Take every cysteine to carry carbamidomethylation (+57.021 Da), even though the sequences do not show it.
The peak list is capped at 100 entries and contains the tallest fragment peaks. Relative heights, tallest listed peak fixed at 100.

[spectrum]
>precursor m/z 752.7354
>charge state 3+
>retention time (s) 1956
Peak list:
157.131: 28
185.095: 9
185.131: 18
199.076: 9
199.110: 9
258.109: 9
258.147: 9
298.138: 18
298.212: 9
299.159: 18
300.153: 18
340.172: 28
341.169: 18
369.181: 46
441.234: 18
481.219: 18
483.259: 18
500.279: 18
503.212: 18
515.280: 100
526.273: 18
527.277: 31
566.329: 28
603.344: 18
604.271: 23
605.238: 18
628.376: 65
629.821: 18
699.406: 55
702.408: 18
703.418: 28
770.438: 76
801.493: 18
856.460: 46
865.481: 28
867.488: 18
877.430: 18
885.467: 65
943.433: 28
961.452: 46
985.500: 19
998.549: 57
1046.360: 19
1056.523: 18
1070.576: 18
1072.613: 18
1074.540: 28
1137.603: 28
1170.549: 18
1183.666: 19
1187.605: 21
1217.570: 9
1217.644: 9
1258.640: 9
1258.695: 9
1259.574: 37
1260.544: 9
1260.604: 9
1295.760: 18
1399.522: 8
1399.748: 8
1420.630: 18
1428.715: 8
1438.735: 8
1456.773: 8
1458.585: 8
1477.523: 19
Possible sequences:
1) TNTGFTPNQIIALDAAIPEAAK, 0.90
PTMs: none; Molecular formula: C100H162N26O33; Error: +2.0 ppm; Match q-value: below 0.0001; Observed mass: 2255.184 Da
Peak labels: 515.280 y5; 258.147 y5^2; 628.376 y6 +I; 699.406 y7 +A; 770.438 y8 +A; 885.467 y9 +D; 998.549 y10 +L; 1295.760 y13 +IIA; 961.452 b9; 1074.540 b10 +I; 1187.605 b11 +I; 1258.640 b12 +A; 703.418 y14-18^2; 604.271 b6-18; 943.433 b9-18; 1056.523 b10-18; 199.110 int(TP); 258.109 int(DAA); 298.138 int(PEA); 298.212 int(IIA); 300.153 int(ALD); 566.329 int(PNQII)

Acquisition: Sample conditions: organism: Schwanniomyces etchellsii; strain: CECT 11406; material: yeast cells. Digestion protease: trypsin. Source instrument: TripleTOF 6600+.